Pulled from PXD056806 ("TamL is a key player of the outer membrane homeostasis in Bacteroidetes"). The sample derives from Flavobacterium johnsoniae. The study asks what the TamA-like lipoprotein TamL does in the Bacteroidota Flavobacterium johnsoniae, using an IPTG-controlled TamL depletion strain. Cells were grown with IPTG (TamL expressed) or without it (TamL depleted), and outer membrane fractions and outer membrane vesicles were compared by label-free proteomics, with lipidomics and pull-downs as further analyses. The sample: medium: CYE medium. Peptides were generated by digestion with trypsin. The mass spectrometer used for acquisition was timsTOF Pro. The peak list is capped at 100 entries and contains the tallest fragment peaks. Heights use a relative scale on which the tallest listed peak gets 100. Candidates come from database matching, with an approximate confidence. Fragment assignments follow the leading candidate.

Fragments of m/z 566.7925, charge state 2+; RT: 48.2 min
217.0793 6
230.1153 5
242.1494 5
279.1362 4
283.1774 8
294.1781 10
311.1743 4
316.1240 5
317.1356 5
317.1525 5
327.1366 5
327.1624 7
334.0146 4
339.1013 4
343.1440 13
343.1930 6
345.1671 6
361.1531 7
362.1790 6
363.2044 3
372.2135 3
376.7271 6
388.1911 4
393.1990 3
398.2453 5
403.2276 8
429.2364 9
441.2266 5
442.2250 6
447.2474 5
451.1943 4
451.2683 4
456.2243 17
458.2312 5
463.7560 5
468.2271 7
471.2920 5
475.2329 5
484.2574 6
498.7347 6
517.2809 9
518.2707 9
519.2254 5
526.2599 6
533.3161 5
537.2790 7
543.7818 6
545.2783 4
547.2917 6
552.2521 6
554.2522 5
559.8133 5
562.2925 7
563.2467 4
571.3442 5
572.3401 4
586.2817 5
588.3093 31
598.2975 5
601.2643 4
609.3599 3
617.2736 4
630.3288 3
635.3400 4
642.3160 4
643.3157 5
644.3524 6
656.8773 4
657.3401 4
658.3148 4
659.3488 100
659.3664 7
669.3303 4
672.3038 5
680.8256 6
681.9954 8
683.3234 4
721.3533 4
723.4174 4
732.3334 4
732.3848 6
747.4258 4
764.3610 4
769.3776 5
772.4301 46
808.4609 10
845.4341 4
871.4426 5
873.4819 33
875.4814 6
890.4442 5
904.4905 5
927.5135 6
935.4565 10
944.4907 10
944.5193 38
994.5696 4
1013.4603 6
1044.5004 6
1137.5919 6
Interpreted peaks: 403.2276 = y3 | 517.2809 = y4 | 588.3093 = y5 | 659.3488 = y6 | 772.4301 = y7 | 873.4819 = y8 | 944.5193 = y9 | 361.1531 = b4 | 545.2783 = b6 | 642.3160 = y6-NH3 | 463.7560 = y9-H2O++ | 343.1440 = b4-H2O | 456.2243 = b5-H2O | 598.2975 = b7-H2O
Possible identities:
#1 GMATIAANLDR [99%]
Modifications: none; Formula: C46H81N15O16S; Calculated monoisotopic mass: 1131.5706 Da; Mass error: -0.2 ppm; Matched intensity: 41%; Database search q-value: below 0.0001; Measured neutral mass: 1131.570 Da